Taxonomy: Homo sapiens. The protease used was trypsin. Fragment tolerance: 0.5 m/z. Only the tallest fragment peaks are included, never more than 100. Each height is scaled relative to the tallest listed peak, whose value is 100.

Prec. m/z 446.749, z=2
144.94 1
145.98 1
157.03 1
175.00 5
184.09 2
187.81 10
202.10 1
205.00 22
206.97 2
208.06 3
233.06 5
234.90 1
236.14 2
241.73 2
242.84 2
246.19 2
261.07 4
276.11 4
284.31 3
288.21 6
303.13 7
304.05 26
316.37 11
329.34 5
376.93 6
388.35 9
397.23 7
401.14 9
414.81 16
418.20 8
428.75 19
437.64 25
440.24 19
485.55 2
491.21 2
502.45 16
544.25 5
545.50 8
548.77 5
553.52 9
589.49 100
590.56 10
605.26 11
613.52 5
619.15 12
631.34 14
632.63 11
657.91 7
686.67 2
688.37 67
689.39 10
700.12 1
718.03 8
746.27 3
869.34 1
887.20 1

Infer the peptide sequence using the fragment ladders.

From precursor m/z 446.749 and charge 2+, the neutral mass comes to 891.483 Da.

y-ion series, C-terminus onward, starting at 19.018 (water plus a proton):
y1 175.00: +155.98 = R
y2 288.21: +113.21 = L/I
y3 401.14: +112.93 = L/I
y4 502.45: +101.31 = T
y5 589.49: +87.04 = S
y6 688.37: +98.88 = V
Last y ion to MH+: 204.12 = maybe F + G, or G + M(+15.99); order not shown

Reading from the N-terminal end, the b series starts at a proton (1.007):
b2 205.00: +203.99 = maybe F + G, or G + M(+15.99); order not shown
b3 304.05: +99.05 = V
b 605.26: +301.21 = maybe D + W; order not shown
Final b -> MH+ less water: 269.22 = maybe L/I + R; order not shown

From these steps alone: {203.99}VSTLLR. Leu and Ile weigh the same, so both are written L.

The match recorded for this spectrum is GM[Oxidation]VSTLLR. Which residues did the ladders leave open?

- GM[Oxidation]: calculated 204.057, observed 203.99
Its calculated mass is 891.485 Da, and the precursor gives 891.483.

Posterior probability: 99%
Fragment annotation: 589.49: y5 | 688.37: y6 | 304.05: b3 | 437.64: precursor-H2O^2 | 205.00: b2 | 502.45: y4 | 605.26: b6 | 689.39: y6+i | 590.56: y5+i | 401.14: y3 | 418.20: y7^2 | 288.21: y2 | 175.00: y1 | 276.11: a3